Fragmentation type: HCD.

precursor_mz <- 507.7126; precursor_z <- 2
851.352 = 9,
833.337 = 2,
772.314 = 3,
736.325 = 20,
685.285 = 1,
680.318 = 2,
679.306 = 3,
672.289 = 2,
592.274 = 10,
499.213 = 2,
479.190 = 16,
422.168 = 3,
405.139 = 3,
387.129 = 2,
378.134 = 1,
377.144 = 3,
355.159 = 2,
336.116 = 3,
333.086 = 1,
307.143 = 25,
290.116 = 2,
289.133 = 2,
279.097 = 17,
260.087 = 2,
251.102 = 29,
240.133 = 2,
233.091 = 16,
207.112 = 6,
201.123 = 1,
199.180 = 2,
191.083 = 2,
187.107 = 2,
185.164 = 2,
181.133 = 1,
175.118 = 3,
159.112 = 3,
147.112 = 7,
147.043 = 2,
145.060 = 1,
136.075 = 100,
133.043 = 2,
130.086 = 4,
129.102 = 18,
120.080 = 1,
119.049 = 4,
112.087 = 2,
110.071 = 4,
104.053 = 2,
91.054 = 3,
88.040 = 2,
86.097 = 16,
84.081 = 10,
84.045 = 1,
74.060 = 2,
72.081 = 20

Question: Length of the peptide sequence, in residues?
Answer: Residues: 9.

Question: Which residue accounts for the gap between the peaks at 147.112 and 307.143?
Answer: Subtraction gives 160.031, which matches the residue mass of cysteine (C) with carbamidomethylation (160.031).

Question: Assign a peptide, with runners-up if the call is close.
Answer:
- YDGSLGDC[+57.0215]K [99%]

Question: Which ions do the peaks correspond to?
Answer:
- y1, 147.112
- y2, 307.143
- y3, 422.168
- y4, 479.190
- y5, 592.274
- y6, 679.306
- y7, 736.325
- y8, 851.352
- b2, 279.097
- b3, 336.116
- y1-18, 129.102
- y1-17, 130.086
- y2-18, 289.133
- y2-17, 290.116
- y8-18, 833.337
- b4-18, 405.139
- a2, 251.102
- internal-GS, 145.060
- internal-SL, 201.123
- internal-DGS, 260.087
- internal-GDC[+57.0215], 333.086
- imm K-17, 84.081
- imm L/I, 86.097
- imm D, 88.040
- imm C(cam), 133.043
- imm Y, 136.075